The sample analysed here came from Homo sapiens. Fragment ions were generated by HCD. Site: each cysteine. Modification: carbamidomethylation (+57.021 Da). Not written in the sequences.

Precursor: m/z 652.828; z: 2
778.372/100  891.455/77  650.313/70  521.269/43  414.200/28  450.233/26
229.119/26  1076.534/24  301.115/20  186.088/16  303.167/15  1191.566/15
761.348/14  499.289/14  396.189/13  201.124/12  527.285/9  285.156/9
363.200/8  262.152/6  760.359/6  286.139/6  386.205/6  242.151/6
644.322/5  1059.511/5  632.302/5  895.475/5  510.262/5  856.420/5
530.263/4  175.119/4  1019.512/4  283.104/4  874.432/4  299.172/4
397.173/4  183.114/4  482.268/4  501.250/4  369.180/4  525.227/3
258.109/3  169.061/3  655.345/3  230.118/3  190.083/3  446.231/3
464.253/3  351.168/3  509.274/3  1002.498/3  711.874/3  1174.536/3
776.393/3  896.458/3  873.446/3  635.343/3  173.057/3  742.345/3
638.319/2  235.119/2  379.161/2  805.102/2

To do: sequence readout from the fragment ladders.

The 2+ precursor at m/z 652.828 corresponds to a neutral mass of 1303.641 Da.

Start at 19.018 (water plus a proton) and follow the y series from the C-terminus:
y1 175.119: +156.101 = R
y2 262.152: +87.033 = S
y3 363.200: +101.048 = T
y4 450.233: +87.033 = S
y5 521.269: +71.036 = A
y6 650.313: +129.044 = E
y7 778.372: +128.059 = Q
y8 891.455: +113.083 = L/I
y9 1019.512: +128.057 = Q
y10 1076.534: +57.022 = G
y11 1191.566: +115.032 = D
Step from the last y ion to MH+: 113.08 = L/I

The b series is read from the N-terminus and starts from a proton (1.007):
b2 229.119: +228.112 = possibly D + L/I, or E + V, or M + P (order not shown)
b3 286.139: +57.020 = G
b4 414.200: +128.061 = Q
b5 527.285: +113.085 = L/I
b6 655.345: +128.060 = Q

Peptide: LDGQLQEASTSR | calculated mass: 1303.637 Da. The steps do not tell L from I, so the letters chosen there are not shown by the ladders.

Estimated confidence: very high
Peak assignments:
m/z 173.057: int DG
m/z 175.119: y1
m/z 186.088: int GQ
m/z 201.124: a2
m/z 229.119: b2
m/z 242.151: int QL
m/z 258.109: int QE
m/z 262.152: y2
m/z 286.139: b3
m/z 299.172: int GQL
m/z 301.115: int DGQ
m/z 363.200: y3
m/z 386.205: a4
m/z 396.189: b4-H2O
m/z 397.173: b4-NH3
m/z 414.200: b4
m/z 446.231: y8++
m/z 450.233: y4
m/z 499.289: a5
m/z 509.274: b5-H2O
m/z 510.262: y9++
m/z 521.269: y5
m/z 527.285: b5
m/z 530.263: y10-NH3++
m/z 632.302: y6-H2O
m/z 638.319: b6-NH3
m/z 650.313: y6
m/z 655.345: b6
m/z 760.359: y7-H2O
m/z 761.348: y7-NH3
m/z 778.372: y7
m/z 873.446: y8-H2O
m/z 874.432: y8-NH3
m/z 891.455: y8
m/z 1019.512: y9
m/z 1059.511: y10-NH3
m/z 1076.534: y10
m/z 1174.536: y11-NH3
m/z 1191.566: y11